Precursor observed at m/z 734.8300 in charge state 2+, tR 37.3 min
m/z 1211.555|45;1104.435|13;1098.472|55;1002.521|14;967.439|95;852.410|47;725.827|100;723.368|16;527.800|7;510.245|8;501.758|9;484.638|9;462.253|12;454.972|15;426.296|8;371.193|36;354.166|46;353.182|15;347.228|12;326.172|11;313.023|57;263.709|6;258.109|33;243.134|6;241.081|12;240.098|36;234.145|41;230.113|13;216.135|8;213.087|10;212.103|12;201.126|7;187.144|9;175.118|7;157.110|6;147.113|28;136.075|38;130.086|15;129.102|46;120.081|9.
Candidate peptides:
1. QELMDENFDLSK: probable, 90%
Precursor mass error: -6.6 ppm | Matched intensity: 76% | Backbone bonds with an ion: 9 of 11 | Source protein: Calcium-binding and coiled-coil domain-containing protein 2 (CALCOCO2, Q13137) | Residues: 301-312 | Measured neutral mass: 1467.645 Da | Order taken from the database: Q1-E2, N7-F8
Assigned peaks:
m/z 1211.555|45 y10;1104.435|13 b9-H2O;1098.472|55 y9;1002.521|14 ?;967.439|95 y8;852.410|47 y7;725.827|100 prec-H2O++;723.368|16 y6;527.800|7 ?;510.245|8 ?;501.758|9 ?;484.638|9 ?;462.253|12 y4;454.972|15 ?;426.296|8 ?;371.193|36 b3;354.166|46 b3-NH3;353.182|15 b3-H2O;347.228|12 y3;326.172|11 ?;313.023|57 ?;263.709|6 ?;258.109|33 b2;243.134|6 EL internal;241.081|12 b2-NH3;240.098|36 b2-H2O;234.145|41 y2;230.113|13 a2;216.135|8 y2-H2O;213.087|10 ?;212.103|12 ?;201.126|7 ?;187.144|9 ?;175.118|7 ?;157.110|6 ?;147.113|28 y1;136.075|38 ?;130.086|15 y1-NH3;129.102|46 y1-H2O;120.081|9 immonium F.

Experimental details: The sample was obtained from Homo sapiens. These are HCD spectra.